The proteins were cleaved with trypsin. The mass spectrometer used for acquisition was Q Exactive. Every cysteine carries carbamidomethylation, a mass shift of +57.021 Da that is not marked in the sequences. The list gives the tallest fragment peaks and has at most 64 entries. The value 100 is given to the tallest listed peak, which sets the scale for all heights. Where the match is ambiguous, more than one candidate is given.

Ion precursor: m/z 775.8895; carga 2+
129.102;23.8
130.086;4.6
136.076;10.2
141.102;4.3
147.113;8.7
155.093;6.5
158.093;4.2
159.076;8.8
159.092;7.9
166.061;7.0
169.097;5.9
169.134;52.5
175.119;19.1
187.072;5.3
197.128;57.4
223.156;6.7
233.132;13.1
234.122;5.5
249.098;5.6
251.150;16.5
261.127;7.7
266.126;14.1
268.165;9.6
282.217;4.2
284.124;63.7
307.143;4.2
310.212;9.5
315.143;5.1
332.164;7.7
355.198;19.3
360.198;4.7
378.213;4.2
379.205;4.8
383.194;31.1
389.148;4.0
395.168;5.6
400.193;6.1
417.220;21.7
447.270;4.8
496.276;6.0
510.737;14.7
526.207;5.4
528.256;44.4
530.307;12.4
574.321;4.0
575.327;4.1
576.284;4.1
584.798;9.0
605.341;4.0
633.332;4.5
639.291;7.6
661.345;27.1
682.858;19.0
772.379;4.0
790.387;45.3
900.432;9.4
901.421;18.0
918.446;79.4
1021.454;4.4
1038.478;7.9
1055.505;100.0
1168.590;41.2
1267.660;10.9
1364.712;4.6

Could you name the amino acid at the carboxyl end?
Arginine (R).

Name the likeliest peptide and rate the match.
{"DAPVIHQEMIGGQR": "99%"}

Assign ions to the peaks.
1055.505: y9 | 918.446: y8 | 284.124: b3 | 197.128: int. PV | 169.134: int. PV-CO | 790.387: y7 | 528.256: y9++ | 1168.590: y10 | 383.194: b4 | 661.345: y6 | 417.220: y4 | 355.198: a4 | 175.119: y1 | 682.858: y12++ | 901.421: y8-NH3 | 251.150: int. IH | 266.126: int. HQ | 530.307: y5 | 1267.660: y11 | 268.165: int. APV | 310.212: int. PVI | 900.432: y8-H2O | 584.798: y10++ | 159.076: a2 | 1038.478: y9-NH3 | 223.156: int. IH-CO | 400.193: y4-NH3 | 496.276: b5 | 169.097: int. AP | 395.168: int. HQE | 526.207: int. HQEM | 187.072: b2 | 447.270: int. PVIH | 360.198: y3 | 1364.712: y12 | 633.332: b6 | 141.102: int. AP-CO | 158.093: y1-NH3 | 576.284: y10-NH3++ | 575.327: int. PVIHQ | 605.341: a6 | 389.148: int. QEM | 772.379: y7-H2O

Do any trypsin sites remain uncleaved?
Missed cleavages: none.